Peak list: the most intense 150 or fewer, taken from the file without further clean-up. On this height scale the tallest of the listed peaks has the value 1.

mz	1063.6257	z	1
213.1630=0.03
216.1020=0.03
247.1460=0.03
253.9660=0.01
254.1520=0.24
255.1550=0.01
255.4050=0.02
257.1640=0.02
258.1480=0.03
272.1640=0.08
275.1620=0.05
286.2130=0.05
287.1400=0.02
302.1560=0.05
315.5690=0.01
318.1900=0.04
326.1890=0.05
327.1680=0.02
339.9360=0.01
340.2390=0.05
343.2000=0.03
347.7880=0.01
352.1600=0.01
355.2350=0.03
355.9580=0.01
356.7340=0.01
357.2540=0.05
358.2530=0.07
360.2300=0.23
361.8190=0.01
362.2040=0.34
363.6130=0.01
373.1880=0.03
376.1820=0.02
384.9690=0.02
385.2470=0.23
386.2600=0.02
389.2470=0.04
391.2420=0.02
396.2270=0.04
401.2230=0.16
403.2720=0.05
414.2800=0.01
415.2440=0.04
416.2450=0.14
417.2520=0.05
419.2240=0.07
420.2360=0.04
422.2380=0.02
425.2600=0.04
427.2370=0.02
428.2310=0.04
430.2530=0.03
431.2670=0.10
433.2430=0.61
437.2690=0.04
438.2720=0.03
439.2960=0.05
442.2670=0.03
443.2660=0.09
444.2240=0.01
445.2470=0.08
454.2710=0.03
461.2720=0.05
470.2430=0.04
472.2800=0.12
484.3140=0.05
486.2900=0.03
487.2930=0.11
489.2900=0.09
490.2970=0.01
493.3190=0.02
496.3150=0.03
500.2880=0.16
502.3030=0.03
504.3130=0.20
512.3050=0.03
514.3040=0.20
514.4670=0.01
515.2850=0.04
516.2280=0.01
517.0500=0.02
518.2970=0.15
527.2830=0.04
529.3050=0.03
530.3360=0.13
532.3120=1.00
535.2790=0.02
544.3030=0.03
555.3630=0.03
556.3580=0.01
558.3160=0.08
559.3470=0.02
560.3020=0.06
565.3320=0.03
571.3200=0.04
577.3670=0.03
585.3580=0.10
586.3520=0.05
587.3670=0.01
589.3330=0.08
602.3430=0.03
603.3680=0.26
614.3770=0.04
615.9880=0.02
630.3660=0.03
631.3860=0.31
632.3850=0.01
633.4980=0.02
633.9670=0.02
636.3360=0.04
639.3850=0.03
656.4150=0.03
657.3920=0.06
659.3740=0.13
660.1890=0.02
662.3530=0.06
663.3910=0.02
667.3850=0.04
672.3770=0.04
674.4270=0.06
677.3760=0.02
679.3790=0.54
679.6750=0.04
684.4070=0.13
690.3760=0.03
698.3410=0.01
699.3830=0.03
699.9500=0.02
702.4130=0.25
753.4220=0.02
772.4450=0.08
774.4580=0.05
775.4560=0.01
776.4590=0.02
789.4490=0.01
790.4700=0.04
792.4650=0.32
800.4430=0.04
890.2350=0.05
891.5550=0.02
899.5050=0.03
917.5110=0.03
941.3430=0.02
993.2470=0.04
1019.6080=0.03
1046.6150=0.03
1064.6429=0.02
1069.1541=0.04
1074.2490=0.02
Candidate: ATVIFVASQK
Est. probability: 99%
Lower-ranked matches: none
Precursor error: +10.4 ppm; Backbone bonds with an ion: 7 of 9; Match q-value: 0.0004; Protein: Integrator complex subunit 7 (INTS7, Q9NVH2); Observed mass: 1062.618 Da; Order taken from the database: A1-V3
Fragment annotation: b(5) at 532.3120, y(4) at 433.2430, y(6) at 679.3790, y(3) at 362.2040, y(7) at 792.4650, b(6) at 631.3860, b(7) at 702.4130, b(4) at 385.2470, internal VIF at 360.2300, b(5)-H2O at 514.3040, a(5) at 504.3130, b(7)-H2O at 684.4070, internal IFVA at 431.2670, b(3) at 272.1640, y(6)-NH3 at 662.3530, a(7) at 674.4270, y(7)-H2O at 774.4580, internal TVIF at 461.2720, a(4) at 357.2540, y(5)-NH3 at 515.2850, internal VAS at 258.1480, internal FV at 247.1460, internal VI at 213.1630, internal SQ at 216.1020, p-NH3 at 1046.6150, b(9) at 917.5110, b(9)-H2O at 899.5050, internal ASQ at 287.1400, y(2)-H2O at 257.1640, b(8) at 789.4490, b(6) iso1 at 632.3850, y(7)-H2O iso1 at 775.4560

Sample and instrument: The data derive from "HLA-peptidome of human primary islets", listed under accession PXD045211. The biological material was derived from Homo sapiens. The study asks how interferon-alpha changes the HLA class I peptide repertoire presented by pancreatic beta cells, relevant to type 1 diabetes. This dataset holds the validation arm: HLA-I-bound peptides eluted from untreated primary human islet preparations from two non-diabetic donors, each injected twice. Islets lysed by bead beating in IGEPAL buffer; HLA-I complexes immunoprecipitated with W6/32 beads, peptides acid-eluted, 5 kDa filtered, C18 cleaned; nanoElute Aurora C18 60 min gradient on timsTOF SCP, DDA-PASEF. Recorded for this sample: material: pancreatic islets; clinical group: non-diabetic donor; treatment: none (untreated); extract: HLA class I-bound peptides (W6/32 immunoprecipitation). The peptides under study were measured in the absence of a protease digestion step. Spectra were acquired on timsTOF SCP.